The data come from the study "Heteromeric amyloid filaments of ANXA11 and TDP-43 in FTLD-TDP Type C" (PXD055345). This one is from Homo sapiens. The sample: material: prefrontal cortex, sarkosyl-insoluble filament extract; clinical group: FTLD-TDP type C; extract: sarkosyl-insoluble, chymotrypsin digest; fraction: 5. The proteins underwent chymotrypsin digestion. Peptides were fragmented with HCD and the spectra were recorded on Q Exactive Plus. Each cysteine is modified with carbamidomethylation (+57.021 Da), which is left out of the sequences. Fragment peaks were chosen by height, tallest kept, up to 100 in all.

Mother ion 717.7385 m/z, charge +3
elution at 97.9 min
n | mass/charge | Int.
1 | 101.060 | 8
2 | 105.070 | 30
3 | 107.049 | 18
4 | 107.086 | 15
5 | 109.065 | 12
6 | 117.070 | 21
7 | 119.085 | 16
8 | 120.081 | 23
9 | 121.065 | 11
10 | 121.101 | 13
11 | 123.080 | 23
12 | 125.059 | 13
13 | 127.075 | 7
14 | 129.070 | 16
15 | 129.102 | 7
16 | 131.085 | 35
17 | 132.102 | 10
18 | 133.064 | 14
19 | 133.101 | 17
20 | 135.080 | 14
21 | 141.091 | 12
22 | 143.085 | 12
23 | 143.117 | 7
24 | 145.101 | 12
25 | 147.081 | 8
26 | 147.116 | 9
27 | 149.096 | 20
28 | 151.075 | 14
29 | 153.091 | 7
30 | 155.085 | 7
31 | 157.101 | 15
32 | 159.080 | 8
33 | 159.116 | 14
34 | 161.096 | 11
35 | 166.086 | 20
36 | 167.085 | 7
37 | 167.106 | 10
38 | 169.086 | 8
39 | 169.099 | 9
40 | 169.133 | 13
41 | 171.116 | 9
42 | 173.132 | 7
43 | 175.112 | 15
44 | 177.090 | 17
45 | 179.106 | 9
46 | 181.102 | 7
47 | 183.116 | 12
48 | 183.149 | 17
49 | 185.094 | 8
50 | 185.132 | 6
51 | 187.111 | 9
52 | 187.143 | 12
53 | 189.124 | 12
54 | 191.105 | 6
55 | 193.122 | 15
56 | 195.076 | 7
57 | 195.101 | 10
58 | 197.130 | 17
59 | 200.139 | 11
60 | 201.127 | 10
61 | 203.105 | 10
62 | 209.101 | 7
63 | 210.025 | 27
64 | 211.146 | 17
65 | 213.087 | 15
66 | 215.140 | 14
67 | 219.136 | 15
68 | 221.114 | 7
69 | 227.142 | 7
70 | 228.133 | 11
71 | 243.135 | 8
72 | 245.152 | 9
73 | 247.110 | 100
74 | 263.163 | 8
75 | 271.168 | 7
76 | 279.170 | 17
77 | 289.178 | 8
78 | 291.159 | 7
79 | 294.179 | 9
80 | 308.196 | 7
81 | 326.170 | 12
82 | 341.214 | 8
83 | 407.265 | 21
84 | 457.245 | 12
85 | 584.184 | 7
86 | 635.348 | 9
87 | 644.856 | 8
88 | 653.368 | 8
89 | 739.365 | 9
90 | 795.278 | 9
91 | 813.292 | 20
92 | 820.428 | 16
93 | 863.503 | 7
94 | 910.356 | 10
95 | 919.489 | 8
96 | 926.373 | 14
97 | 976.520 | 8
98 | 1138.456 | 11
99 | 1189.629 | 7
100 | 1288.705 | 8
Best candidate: AHLVDVGQVGVNVPIPVPLPM
Certainty: 99%
Next best: none in contention
Elemental formula: C99H163N25O26S | Monoisotopic mass: 2150.1922 Da | Mass error: +0.7 ppm | Bond coverage: 10 of 20 | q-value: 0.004 | Source protein: Methylmalonate-semialdehyde/malonate-semialdehyde dehydrogenase [acylating], mitochondrial (ALDH6A1, Q02252) | Organism: Homo sapiens
Annotation: [(247.110, "y(2)"), (457.245, "y(4)"), (653.368, "y(6)"), (863.503, "y(8)"), (209.101, "b(2)"), (635.348, "b(6)"), (820.428, "b(8)"), (919.489, "b(9)"), (976.520, "b(10)"), (1189.629, "b(12)"), (1288.705, "b(13)"), (644.856, "b(13)++")]